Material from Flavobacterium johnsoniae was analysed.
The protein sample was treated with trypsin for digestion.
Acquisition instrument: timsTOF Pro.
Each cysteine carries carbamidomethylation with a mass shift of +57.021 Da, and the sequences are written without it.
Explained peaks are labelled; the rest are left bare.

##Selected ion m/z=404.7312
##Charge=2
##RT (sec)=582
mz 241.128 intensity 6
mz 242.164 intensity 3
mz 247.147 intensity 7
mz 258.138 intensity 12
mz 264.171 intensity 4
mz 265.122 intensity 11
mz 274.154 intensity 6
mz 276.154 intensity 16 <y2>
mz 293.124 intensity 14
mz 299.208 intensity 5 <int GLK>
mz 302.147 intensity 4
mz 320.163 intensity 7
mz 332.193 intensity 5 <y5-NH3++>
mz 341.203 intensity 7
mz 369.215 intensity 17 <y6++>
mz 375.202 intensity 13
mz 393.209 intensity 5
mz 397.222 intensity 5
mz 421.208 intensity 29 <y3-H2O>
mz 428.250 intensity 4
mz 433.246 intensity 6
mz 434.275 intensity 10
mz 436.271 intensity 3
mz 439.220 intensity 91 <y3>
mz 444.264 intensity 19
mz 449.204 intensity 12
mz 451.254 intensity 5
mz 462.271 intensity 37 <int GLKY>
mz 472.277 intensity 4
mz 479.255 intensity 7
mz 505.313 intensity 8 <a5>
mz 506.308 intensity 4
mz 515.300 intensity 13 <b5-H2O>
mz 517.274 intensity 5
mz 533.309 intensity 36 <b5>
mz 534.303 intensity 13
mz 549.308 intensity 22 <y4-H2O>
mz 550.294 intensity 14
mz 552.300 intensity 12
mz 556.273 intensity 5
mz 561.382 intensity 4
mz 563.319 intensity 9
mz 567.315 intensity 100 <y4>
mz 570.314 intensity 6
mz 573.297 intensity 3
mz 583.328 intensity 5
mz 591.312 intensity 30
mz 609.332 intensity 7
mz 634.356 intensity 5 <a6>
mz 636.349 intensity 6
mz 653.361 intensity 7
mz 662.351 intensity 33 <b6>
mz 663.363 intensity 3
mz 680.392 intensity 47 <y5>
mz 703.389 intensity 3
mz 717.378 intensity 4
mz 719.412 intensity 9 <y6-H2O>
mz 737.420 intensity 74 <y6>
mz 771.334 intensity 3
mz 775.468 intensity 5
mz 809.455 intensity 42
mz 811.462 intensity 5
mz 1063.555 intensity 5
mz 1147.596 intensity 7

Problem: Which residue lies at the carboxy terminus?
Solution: Lysine, i.e. K.

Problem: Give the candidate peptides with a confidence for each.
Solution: AGLKYEK, 0.99

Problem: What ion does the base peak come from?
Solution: m/z 567.315 is due to y4, that is, the last 4 residues (KYEK), charge 1+.

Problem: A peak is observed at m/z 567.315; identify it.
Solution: m/z 567.315: y4, the last 4 residues (KYEK), charge 1+.